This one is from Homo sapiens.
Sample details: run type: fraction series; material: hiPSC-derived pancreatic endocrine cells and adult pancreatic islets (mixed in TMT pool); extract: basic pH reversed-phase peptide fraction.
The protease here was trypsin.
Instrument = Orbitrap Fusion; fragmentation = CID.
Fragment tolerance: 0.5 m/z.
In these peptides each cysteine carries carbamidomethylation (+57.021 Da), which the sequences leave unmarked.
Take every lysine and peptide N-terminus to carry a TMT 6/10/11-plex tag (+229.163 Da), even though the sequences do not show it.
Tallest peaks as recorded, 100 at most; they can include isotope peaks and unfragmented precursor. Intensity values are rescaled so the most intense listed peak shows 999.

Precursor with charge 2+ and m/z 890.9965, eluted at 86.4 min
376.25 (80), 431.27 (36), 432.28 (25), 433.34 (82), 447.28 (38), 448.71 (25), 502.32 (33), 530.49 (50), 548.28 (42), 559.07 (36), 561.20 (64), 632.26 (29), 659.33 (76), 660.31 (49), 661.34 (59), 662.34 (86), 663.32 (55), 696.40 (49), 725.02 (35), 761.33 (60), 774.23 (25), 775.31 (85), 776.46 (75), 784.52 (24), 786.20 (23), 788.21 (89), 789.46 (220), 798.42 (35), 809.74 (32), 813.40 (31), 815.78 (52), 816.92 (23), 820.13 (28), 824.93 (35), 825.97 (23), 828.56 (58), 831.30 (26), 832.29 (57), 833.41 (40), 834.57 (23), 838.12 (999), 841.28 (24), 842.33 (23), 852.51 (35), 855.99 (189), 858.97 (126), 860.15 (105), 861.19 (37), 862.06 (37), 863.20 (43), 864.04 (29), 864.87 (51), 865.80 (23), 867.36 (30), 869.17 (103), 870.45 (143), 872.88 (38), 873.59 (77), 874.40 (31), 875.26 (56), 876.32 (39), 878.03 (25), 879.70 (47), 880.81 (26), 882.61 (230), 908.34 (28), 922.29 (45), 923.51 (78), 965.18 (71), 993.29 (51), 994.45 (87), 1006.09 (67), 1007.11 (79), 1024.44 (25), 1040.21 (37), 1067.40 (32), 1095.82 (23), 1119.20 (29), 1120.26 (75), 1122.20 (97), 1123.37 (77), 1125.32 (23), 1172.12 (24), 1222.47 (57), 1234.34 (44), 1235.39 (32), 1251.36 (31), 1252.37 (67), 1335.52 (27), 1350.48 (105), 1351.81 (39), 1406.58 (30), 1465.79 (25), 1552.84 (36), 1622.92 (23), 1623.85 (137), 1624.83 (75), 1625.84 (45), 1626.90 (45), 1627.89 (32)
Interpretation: SNVEEAFINTAK [0.99]
PTMs: only the fixed ones
Chemical formula: C73[13C]8H131N17[15N]2O25
Calculated mass: 1779.9773 Da
Mass error: +0.7 ppm
Intensity explained: 13%
Backbone bonds with an ion: 8 of 11
Protein match: Ras-related protein Rab-2A (RAB2A, P61019)
Protein positions: 154-165
Neutral mass: 1779.978 Da
Peak assignments: y1 (376.25), y2 (447.28), y3 (548.28), b4 (659.33), y4 (662.34), y5 (775.31), b5 (788.21), b6-H2O (841.28), y8 (1122.20), y8 isotope (1123.37), y10 (1350.48)